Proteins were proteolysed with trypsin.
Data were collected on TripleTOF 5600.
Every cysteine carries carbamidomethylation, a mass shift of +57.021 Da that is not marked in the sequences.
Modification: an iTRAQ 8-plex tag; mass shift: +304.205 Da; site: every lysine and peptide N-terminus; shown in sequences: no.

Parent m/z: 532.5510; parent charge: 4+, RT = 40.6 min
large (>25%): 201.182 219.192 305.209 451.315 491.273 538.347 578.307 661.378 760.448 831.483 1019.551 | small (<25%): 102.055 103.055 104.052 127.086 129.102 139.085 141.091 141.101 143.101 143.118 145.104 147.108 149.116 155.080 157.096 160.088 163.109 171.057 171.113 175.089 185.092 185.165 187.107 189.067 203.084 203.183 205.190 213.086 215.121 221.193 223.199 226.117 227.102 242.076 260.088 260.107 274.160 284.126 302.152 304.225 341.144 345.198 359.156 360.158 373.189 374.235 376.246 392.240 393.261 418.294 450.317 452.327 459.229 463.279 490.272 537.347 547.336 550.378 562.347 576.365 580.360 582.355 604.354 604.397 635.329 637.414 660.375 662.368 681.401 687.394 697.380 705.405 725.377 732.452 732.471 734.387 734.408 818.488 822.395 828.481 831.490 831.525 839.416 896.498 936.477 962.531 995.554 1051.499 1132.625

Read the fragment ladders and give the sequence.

Precursor (4+) at m/z 532.5510: neutral mass 2126.175 Da.

The y series goes from the C-terminus, and its starting value is water plus a proton (19.018):
y1 451.315: +432.297 = K(+304.21)
y2 538.347: +87.032 = S
y3 637.414: +99.067 = V
y? 896.498: +259.084 = possibly C(+57.02) + V, or M + Q (order not shown)
y? 995.554: +99.056 = V
Beyond the last y ion, up to the whole peptide (MH+): 1131.63 = unidentified residues

Starting from a proton (1.007), the b series reads from the N-terminus:
b1 376.246: +375.239 = A with the terminal +304.21
b2 491.273: +115.027 = D
b3 604.354: +113.081 = L/I
b4 661.378: +57.024 = G
b5 760.448: +99.070 = V
b6 831.490: +71.042 = A
b7 962.531: +131.041 = M
b8 1019.551: +57.020 = G
b9 1132.625: +113.074 = L/I

These singly charged ions give only part of the sequence: ADLGVAMGLV(259.084 Da)VSK. L is written for L/I.

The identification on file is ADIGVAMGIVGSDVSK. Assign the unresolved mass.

259.084: GSD, 259.080 by calculation
Whole peptide: calculated 2126.187 Da, measured 2126.175.

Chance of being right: 99%
Peak identities: 661.378 b4, 451.315 y1, 491.273 b2, 538.347 y2, 760.448 b5, 1019.551 b8, 305.209 whole tag, 376.246 b1, 604.354 b3, 896.498 y6, 143.118 int IG-CO, 260.107 int AMG, 732.452 a5, 175.089 int AM-CO, 129.102 int GV-CO, 637.414 y3, 302.152 int VAM, 203.084 int AM, 242.076 int GSD-H2O, 359.156 int VGSD, 187.107 int VS, 962.531 b7, 1132.625 b9, 104.052 imm M, 260.088 int GSD, 157.096 int GV, 831.490 b6, 463.279 a2, 171.113 int IG, 576.365 a3, 995.554 y7, 189.067 int MG, 373.189 int AMGI